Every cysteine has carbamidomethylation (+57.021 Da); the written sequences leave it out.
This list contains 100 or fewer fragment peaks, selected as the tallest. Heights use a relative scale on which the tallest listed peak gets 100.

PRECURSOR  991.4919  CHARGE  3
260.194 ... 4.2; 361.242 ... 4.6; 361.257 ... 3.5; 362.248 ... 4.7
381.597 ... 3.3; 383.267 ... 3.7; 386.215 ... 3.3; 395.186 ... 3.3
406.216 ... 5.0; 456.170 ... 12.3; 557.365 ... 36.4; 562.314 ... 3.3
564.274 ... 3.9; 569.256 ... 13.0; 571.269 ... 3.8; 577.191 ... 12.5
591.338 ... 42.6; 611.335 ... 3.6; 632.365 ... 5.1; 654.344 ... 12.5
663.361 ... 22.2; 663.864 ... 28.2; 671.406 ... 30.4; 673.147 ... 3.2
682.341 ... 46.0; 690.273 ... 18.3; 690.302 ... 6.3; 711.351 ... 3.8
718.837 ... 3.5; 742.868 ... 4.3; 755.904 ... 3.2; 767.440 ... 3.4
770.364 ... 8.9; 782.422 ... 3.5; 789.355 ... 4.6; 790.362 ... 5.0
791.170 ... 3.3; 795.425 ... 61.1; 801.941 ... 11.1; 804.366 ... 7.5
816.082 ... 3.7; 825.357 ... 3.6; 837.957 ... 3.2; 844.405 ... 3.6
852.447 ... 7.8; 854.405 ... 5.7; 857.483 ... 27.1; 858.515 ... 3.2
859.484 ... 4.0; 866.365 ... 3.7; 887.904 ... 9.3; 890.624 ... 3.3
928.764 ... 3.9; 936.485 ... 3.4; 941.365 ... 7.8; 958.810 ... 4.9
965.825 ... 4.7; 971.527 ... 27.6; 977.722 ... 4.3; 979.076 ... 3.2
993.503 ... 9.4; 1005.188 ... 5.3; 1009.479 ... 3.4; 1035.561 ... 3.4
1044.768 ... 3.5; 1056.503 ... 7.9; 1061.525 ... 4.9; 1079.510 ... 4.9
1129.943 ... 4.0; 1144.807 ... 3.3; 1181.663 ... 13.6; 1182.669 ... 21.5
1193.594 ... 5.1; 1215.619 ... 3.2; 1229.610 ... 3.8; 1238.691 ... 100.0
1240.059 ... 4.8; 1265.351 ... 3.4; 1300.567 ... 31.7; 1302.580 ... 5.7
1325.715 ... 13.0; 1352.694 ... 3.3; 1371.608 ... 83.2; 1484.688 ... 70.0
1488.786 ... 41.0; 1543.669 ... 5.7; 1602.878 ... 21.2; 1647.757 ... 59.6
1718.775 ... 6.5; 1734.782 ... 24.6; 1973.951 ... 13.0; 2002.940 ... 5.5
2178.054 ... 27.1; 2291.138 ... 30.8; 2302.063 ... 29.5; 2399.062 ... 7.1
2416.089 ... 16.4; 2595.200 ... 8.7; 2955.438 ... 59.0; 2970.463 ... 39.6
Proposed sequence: DPGGELLIGGM[Oxidation]DEALYSGPINWNPVTLK [likely, 80%]; or DPGGELLLGGM[Oxidation]DEALYSGPINWNPVTLK [long shot, 15%]
Leucine and isoleucine cannot be told apart here.
Observed mass: 2971.454 Da
Assigned peaks under the best match:
ion	m/z
y2	260.194
y3	361.242
b5	456.170
y5	557.365
b6	569.256
y10^2	591.338
y11-NH3^2	611.335
a7	654.344
y12^2	663.361
y12^2 isotope	663.864
y6	671.406
b7	682.341
b8	795.425
b9	852.447
y7	857.483
y8	971.527
b11	1056.503
y10	1181.663
y22-H2O^2	1193.594
y11	1238.691
b13	1300.567
y12	1325.715
b14	1371.608
b15	1484.688
y13	1488.786
b16	1647.757
b17	1734.782
y20	2178.054
y21	2291.138
b22	2302.063
b23-NH3	2399.062
b23	2416.089
b25-NH3	2595.200

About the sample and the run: Enzyme: trypsin. Instrument of acquisition: timsTOF Pro.